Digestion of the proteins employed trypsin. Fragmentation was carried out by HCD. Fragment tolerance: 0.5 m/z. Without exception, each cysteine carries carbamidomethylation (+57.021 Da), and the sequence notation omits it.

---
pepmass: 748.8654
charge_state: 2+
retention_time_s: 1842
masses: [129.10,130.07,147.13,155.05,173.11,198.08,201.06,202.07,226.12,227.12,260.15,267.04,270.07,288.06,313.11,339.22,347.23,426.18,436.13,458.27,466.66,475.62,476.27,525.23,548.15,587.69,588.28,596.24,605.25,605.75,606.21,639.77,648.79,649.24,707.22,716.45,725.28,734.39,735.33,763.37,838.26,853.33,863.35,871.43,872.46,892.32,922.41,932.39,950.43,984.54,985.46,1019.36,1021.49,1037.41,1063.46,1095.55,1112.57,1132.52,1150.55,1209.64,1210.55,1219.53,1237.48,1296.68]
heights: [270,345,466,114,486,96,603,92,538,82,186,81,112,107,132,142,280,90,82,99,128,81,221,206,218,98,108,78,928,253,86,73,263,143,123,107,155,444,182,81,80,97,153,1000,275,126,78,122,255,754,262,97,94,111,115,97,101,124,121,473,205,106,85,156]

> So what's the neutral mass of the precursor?
The expression (m/z − 1.00728) × 2 evaluates to 1495.716 Da.

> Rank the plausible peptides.
  AESPQLHEEESLK | 99%

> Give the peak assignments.
871.43 [y7], 605.25 [y5], 984.54 [y8], 201.06 [b2], 173.11 [a2], 1209.64 [y10], 147.13 [y1], 734.39 [y6], 130.07 [y1-NH3], 347.23 [y3], 872.46 [y7 isotope], 129.10 [y1-H2O], 648.79 [y11++], 985.46 [y8 isotope], 476.27 [y4], 1210.55 [y10 isotope], 260.15 [a3 or y2], 735.33 [y6 isotope], 1296.68 [y11], 892.32 [b8], 1132.52 [b10-H2O], 1150.55 [b10], 270.07 [b3-H2O], 588.28 [y5-NH3], 288.06 [b3], 1219.53 [b11-H2O], 1112.57 [y9], 458.27 [y4-H2O], 1095.55 [y9-NH3], 1021.49 [b9], 1237.48 [b11], 436.13 [y7++], 763.37 [b7], 596.24 [y10-H2O++], 639.77 [y11-H2O++]

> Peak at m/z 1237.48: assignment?
The ion at m/z 1237.48 is b11, corresponding to the first 11 residues (AESPQLHEEES), charge 1+.